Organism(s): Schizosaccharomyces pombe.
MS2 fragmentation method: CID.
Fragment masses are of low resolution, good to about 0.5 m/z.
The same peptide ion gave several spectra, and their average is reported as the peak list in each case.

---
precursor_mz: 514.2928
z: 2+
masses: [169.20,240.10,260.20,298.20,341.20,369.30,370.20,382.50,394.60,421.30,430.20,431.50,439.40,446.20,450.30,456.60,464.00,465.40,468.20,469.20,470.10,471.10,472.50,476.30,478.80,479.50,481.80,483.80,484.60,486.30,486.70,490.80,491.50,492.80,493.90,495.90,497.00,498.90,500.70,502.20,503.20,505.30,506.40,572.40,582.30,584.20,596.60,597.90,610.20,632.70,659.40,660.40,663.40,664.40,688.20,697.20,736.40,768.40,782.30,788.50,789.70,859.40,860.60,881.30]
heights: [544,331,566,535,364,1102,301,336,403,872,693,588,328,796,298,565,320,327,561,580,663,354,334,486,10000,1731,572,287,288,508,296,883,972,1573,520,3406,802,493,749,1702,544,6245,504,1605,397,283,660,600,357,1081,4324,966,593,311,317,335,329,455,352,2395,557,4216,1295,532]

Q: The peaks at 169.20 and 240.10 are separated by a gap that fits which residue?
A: Gap of 70.90 observed, consistent with residue mass 71.04 for alanine (A).

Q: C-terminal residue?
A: Lysine, K.

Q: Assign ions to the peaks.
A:
ion	m/z
y2	260.20
y6	572.40
y7	659.40
y8	788.50
y9	859.40
y10^2+	478.80
b2	169.20
b3	240.10
b4	369.30
b9	768.40
y9-18^2+	421.30
precursor-18^2+	505.30
b4 M+1	370.20
y7 M+1	660.40
y9 M+1	860.60

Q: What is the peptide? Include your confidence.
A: APAESAAAVIK, probability 99%

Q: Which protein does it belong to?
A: Nonsense-mediated mRNA decay protein 3 (upf3, Q10267), residues 208 to 218.

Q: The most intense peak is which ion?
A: Assignment for m/z 478.80: y10^2+, i.e. the last 10 residues (PAESAAAVIK), charge 2+.

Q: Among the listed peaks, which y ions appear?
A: y2, y6, y7, y8, y9 and y10.

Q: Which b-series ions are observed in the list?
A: b2, b3, b4 and b9.